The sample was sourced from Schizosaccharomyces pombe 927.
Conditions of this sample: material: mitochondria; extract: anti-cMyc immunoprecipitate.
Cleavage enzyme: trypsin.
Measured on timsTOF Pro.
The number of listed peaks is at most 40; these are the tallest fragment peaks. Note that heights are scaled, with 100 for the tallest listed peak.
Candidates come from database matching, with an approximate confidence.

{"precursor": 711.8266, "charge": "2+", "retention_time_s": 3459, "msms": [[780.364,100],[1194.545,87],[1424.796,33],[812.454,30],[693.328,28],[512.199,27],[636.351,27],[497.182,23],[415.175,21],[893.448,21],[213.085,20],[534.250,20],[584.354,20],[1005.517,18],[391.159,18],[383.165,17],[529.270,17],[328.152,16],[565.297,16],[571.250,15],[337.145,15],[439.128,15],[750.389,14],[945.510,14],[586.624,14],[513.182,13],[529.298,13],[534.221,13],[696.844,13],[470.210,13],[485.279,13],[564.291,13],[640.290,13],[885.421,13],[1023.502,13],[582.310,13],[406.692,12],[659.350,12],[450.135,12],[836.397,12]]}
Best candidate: EVGDELSENFQR
Est. probability: 0.90
Chemical formula: C59H91N17O24 | Precursor error: -2.6 ppm | Matched intensity: 35% | Cleavages seen: 5 of 11 | Measured neutral mass: 1421.639 Da | Order not fixed by the main ion series: E1-V2, G3-E5, N9-R12
Peak labels: {"391.159": "ENF internal", "512.199": "b5-H2O", "564.291": "y4", "693.328": "y5", "780.364": "y6", "893.448": "y7", "1194.545": "y10"}